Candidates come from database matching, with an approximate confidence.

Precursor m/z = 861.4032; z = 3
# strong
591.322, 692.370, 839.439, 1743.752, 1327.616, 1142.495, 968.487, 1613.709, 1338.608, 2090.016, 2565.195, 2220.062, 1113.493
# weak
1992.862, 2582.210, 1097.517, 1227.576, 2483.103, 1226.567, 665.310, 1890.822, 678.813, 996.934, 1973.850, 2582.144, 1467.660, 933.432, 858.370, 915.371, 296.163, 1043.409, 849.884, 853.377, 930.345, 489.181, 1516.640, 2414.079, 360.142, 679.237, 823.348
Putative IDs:
- VDMM[Oxidation]GEVHNLITEEEFTPGVYR, 0.65
- VDM[Oxidation]MGEVHNLITEEEFTPGVYR, 0.35
Explained peaks (best match):
296.163,y5^2+
360.142,internal TEE
489.181,internal TEEE
591.322,y5
678.813,b12^2+
679.237,b6
692.370,y6
839.439,y7
915.371,b8
968.487,y8
1097.517,y9
1142.495,b10
1226.567,y10
1227.576,y10 iso1
1327.616,y11
1338.608,b12-H2O
1467.660,b13-H2O
1743.752,b15
1890.822,b16
1973.850,b17-H2O
2090.016,y18
2483.103,y21

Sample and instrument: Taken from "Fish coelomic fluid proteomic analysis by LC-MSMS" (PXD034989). The protease here was trypsin. Instrument | timsTOF Pro.